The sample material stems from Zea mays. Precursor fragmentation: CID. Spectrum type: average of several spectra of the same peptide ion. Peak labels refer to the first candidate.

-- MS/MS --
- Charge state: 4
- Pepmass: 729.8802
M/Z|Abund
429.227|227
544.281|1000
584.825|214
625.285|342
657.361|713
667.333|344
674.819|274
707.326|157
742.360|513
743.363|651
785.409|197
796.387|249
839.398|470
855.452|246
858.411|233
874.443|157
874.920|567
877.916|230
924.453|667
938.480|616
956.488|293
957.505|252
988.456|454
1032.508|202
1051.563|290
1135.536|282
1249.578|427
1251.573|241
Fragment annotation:
ion	m/z
y4	544.281
y5 +L	657.361
y8 +DSE	988.456
y9 +F	1135.536
y10 +N	1249.578
y10++	625.285
y11++ +V	674.819
y14++ +SEI	839.398
y15++ +A	874.920
y16++ +V	924.453
b7	742.360
b8 +L	855.452
b9 +T	956.488
b9-H2O	938.480
b10-H2O	1051.563
int SEIV	429.227
b9 isotope	957.505
Suggested sequence: ATVLNNELTIVASEIVNFDSELPHYK - fairly confident
Formula: C131H206N32O43
Monoisotopic mass: 2915.4917 Da
Share of listed intensity explained: 73%
Bonds covered: 12 of 25
Order not fixed by the main ion series: A1-E7, S13-I15, D19-E21, P23-K26